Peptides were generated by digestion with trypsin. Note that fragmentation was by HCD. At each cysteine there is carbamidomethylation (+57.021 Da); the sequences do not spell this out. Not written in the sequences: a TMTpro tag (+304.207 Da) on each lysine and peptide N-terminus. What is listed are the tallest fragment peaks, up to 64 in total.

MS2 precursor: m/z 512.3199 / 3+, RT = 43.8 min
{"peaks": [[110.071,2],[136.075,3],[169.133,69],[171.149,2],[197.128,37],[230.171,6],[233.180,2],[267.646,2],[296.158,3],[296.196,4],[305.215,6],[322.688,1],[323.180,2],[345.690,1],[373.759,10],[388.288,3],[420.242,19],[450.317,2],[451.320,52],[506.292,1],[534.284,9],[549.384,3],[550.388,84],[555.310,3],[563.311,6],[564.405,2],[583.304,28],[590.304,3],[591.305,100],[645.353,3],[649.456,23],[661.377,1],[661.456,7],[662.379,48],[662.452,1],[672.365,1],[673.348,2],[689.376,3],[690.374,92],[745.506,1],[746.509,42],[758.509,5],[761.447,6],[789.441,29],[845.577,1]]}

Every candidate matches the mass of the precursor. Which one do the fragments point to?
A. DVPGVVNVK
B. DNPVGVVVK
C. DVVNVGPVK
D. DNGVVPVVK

Option D. Compare the matched b and y ions: 3 for A, 5 for B, 3 for C and 11 for D.

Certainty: near certain, 99%
Assignments: 451.320 -> y1; 550.388 -> y2; 649.456 -> y3; 746.509 -> y4; 373.759 -> y4^2; 845.577 -> y5; 420.242 -> b1; 534.284 -> b2; 591.305 -> b3; 690.374 -> b4; 789.441 -> b5; 672.365 -> b4-H2O; 673.348 -> b4-NH3; 506.292 -> a2; 563.311 -> a3; 662.379 -> a4; 761.447 -> a5; 169.133 -> int(VP-CO); 197.128 -> int(VP); 296.196 -> int(VVP); 305.215 -> intact tag